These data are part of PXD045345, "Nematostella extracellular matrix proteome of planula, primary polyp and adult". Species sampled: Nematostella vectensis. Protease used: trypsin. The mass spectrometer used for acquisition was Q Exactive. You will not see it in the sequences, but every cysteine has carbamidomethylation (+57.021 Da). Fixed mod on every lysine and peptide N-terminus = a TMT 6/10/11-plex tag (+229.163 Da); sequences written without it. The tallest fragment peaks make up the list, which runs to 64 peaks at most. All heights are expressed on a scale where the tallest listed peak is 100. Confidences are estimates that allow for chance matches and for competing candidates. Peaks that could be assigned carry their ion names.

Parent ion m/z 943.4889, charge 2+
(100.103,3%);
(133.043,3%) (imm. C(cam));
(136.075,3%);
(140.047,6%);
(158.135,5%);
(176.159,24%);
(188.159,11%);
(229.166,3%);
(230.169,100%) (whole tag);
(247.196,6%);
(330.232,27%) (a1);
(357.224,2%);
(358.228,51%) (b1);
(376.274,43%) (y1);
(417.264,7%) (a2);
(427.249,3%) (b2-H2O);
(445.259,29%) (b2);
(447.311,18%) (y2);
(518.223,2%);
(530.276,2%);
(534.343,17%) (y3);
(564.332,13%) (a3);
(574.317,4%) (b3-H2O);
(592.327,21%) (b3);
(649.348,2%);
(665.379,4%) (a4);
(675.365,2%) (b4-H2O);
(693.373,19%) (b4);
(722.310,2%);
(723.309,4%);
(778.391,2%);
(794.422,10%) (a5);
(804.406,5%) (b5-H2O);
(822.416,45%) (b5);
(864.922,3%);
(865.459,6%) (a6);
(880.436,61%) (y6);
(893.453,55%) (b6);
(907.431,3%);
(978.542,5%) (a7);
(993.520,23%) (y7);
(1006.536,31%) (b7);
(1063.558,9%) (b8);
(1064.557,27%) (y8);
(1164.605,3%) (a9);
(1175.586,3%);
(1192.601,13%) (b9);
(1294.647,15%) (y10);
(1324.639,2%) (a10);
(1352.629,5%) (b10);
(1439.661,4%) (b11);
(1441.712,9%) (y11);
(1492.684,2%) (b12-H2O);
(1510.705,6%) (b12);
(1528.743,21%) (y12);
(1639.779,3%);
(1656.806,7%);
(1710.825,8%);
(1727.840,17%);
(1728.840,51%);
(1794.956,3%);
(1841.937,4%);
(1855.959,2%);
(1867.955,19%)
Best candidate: QSFTEAIGECSAK
Certainty: 0.99
Competing matches: none
PTMs: only the fixed ones
Chemical formula: C75[13C]8H134N18[15N]2O27S
Calculated mass: 1884.9657 Da
Matched intensity: 78%
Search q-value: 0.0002